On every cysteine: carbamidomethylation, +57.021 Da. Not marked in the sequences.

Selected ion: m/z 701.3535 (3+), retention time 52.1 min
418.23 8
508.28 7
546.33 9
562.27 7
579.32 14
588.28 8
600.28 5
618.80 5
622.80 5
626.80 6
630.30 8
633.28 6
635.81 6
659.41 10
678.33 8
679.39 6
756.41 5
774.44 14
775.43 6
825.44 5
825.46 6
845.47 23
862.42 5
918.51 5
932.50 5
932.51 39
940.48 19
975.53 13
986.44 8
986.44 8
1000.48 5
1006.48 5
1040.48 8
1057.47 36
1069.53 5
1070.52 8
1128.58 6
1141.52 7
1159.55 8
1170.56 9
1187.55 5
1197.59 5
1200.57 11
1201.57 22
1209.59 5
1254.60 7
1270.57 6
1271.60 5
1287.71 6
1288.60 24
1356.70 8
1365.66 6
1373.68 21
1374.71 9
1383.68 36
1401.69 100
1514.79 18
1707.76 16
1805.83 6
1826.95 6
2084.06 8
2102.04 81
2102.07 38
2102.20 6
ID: (pyro)-QLEPHPWDALSADLKVGDK
Estimated confidence: 99%
Modifications: cyclisation to pyroglutamate on the N-terminus | Calculated monoisotopic mass: 2101.0480 Da | Protein: Small ribosomal subunit protein bS1 (D1631_12990, A0A3M7L991) | Protein's organism: Chryseobacterium nematophagum | Stretches of unproven order: Q1-H5, P6-D8, V16-K19
Interpreted peaks: 418.23 (y4), 546.33 (y5), 659.41 (y6), 774.44 (y7), 845.47 (y8), 932.51 (y9), 1514.79 (y14), 588.28 (b5), 986.44 (b8), 1057.47 (b9), 1170.56 (b10), 2102.07 (precursor), 633.28 (int(PHPWD))

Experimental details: The sample was prepared from Chryseobacterium nematophagum. The protease used was trypsin. Instrument of acquisition: timsTOF HT.